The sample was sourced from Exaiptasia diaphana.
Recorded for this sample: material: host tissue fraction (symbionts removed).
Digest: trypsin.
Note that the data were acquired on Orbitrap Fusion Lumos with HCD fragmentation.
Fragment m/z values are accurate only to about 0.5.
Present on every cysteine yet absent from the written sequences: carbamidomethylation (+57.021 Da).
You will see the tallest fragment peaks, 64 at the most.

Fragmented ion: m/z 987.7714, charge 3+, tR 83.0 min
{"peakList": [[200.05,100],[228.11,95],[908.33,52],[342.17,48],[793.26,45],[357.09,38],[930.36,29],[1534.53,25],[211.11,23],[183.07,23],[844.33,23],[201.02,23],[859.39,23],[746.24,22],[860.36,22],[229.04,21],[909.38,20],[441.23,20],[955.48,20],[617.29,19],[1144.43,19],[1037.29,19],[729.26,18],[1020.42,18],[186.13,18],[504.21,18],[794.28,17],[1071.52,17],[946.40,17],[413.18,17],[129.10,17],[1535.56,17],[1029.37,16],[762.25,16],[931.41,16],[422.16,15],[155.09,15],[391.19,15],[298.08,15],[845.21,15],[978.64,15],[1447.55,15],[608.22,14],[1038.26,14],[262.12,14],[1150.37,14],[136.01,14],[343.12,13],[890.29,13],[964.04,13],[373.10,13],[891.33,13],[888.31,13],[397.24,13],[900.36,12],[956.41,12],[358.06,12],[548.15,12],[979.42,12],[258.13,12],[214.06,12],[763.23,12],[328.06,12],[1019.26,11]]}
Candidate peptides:
#1 NLEADYDTLQENFEELEDGKADM(+15.99)QK - probable
PTMs: oxidation on M23
Mass error: +1.8 ppm
Neutral mass: 2960.292 Da
Peak identities: 422.16 y3 +M(+15.99)QK; 608.22 y5 +AD; 793.26 y7 +GK; 397.24 y7^2; 908.33 y8 +D; 1037.29 y9 +E; 1150.37 y10 +L; 900.36 y15^2; 964.04 y16^2 +Q; 1020.42 y17^2 +L; 228.11 b2 +NL; 357.09 b3 +E; 890.29 y8-H2O; 200.05 a2; 136.01 Imm-Y; 358.06 b3 iso1; 794.28 y7 iso1; 909.38 y8 iso1; 1038.26 y9 iso1